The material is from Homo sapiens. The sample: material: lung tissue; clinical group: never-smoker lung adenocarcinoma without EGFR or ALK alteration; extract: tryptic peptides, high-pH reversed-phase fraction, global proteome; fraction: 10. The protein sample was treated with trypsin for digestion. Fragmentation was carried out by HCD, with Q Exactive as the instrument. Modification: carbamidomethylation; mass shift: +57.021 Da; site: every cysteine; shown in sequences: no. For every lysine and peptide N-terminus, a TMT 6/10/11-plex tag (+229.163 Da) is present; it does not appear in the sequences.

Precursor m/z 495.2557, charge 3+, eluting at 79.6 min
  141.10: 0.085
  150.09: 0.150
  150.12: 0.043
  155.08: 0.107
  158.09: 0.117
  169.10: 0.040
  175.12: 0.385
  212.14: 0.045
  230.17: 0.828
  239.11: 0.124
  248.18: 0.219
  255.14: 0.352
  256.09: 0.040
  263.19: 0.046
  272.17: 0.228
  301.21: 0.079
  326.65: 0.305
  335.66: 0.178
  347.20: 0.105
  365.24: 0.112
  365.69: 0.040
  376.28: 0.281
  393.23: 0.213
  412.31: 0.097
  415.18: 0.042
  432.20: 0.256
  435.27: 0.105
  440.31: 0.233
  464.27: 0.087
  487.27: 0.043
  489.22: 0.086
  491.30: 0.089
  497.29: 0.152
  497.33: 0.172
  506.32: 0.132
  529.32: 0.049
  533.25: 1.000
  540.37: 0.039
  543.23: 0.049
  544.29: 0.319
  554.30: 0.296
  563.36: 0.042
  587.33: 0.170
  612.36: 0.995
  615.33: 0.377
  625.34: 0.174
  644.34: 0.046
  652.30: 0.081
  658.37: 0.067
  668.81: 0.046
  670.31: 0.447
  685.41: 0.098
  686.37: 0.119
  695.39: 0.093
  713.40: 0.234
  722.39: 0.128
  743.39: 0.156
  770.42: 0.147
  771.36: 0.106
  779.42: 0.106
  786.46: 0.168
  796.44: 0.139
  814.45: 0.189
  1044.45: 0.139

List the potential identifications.
PLGDTTHTCPR (confidence 99%)

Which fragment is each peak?
* 533.25 = y4
* 612.36 = b4
* 230.17 = tag ion
* 670.31 = y5
* 175.12 = y1
* 255.14 = y2-NH3
* 326.65 = y5-H2O 2+
* 432.20 = y3
* 713.40 = b5
* 440.31 = b2
* 272.17 = y2
* 814.45 = b6
* 335.66 = y5 2+
* 497.33 = b3
* 786.46 = a6
* 1044.45 = y9
* 796.44 = b6-H2O
* 239.11 = int. TH
* 158.09 = y1-NH3
* 771.36 = y6
* 685.41 = a5
* 412.31 = a2
* 695.39 = b5-H2O
* 652.30 = y5-H2O
* 415.18 = y3-NH3